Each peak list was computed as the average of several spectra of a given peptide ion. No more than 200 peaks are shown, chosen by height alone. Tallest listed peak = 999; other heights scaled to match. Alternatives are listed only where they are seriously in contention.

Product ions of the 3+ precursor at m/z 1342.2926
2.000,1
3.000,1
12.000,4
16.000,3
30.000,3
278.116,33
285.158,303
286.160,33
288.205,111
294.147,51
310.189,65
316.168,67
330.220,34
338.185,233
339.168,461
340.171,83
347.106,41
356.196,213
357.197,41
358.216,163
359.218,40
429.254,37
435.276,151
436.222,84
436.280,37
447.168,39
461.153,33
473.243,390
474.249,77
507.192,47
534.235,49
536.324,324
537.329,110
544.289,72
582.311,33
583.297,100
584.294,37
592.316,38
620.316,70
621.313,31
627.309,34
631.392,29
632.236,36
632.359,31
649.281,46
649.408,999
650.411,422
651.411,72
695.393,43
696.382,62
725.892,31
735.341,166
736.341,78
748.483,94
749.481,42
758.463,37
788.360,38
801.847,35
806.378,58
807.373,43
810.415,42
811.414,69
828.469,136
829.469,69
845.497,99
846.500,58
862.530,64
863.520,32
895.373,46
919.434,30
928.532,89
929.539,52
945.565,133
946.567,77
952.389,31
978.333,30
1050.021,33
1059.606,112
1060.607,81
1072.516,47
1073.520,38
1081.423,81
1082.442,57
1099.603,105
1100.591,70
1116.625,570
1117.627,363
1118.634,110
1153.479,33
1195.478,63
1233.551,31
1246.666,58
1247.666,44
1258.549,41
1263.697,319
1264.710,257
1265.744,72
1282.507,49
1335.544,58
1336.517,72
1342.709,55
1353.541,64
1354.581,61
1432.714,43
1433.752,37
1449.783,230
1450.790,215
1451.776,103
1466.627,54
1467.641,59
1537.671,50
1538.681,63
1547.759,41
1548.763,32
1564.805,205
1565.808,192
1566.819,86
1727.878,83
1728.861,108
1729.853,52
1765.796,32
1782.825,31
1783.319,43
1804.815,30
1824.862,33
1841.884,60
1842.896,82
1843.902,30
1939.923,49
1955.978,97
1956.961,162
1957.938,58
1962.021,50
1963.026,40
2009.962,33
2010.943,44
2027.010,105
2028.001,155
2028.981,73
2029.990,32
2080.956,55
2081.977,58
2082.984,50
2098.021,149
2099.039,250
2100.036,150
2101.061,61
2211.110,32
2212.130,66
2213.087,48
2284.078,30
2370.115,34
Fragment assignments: {"358.216": "b(3)+", "473.243": "b(4)+", "620.316": "b(5)+", "735.341": "b(6)+", "895.373": "b(7)+", "952.389": "b(8)+", "1081.423": "b(9)+", "1195.478": "b(10)+", "1282.507": "b(11)+", "1353.541": "b(12)+", "1466.627": "b(13)+", "1537.671": "b(14)+", "1939.923": "b(34)++", "695.393": "y(12)-NH3++", "1335.544": "b(12)-H2O+", "1336.517": "b(12)-NH3+", "330.220": "a(3)+", "592.316": "a(5)+", "359.218": "b(3)+ iso1", "474.249": "b(4)+ iso1", "621.313": "b(5)+ iso1", "736.341": "b(6)+ iso1", "1082.442": "b(9)+ iso1", "1467.641": "b(13)+ iso1", "1538.681": "b(14)+ iso1"}
Plausible peptides:
1. PFLDFDC[+57.0215]GENSAIAANNYDWFGNMNVLTFLRDIGK: 90%
Mods: carbamidomethylation on C7 | Chemical formula: C181H262N46O55S2 | Calculated mass: 4023.8560 Da | Bonds covered: 13 of 34 | Taxon: Escherichia coli

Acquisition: Species: Escherichia coli. Fragmentation was carried out by HCD.